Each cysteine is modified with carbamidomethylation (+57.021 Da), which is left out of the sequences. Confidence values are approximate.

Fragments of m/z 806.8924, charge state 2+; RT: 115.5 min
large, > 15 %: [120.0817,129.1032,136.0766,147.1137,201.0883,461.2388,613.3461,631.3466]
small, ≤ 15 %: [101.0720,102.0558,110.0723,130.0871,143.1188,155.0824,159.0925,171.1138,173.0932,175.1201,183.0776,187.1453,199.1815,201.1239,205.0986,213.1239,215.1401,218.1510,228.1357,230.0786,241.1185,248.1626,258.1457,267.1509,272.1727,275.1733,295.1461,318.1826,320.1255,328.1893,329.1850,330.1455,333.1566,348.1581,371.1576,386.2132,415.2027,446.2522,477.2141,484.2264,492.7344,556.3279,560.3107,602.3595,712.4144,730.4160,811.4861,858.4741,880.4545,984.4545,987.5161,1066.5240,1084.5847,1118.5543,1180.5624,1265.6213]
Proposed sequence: EAFFMEQVAVGEQK
Confidence: 99%
Modifications: none
Molecular formula: C72H109N17O23S
Intensity explained: 58%
Backbone bonds with an ion: 11 of 13
From protein: Mitochondrial import receptor subunit TOM20 (TOM20, Q5AIA0)
Location: 83-96
Protein's organism: Candida albicans
Order taken from the database: E1-A2, G11-E12
Fragment assignments: 101.0720 [Q immonium] | 102.0558 [a1] | 120.0817 [F immonium] | 129.1032 [y1-H2O] | 130.0871 [y1-NH3] | 143.1188 [int(VA-CO)] | 147.1137 [y1] | 171.1138 [int(VA)] | 173.0932 [a2] | 183.0776 [b2-H2O] | 201.0883 [b2] | 228.1357 [int(QV)] | 258.1457 [y2-NH3] | 267.1509 [int(FF-CO)] | 275.1733 [y2] | 295.1461 [int(FF)] | 330.1455 [b3-H2O] | 348.1581 [b3] | 461.2388 [y4] | 477.2141 [b4-H2O] | 560.3107 [y5] | 631.3466 [y6] | 730.4160 [y7] | 858.4741 [y8] | 987.5161 [y9] | 1118.5543 [y10] | 1265.6213 [y11]

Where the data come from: organism=Candida albicans. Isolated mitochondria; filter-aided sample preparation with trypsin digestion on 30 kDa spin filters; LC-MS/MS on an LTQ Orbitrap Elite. Digested with trypsin. Acquired on LTQ Orbitrap Elite with HCD.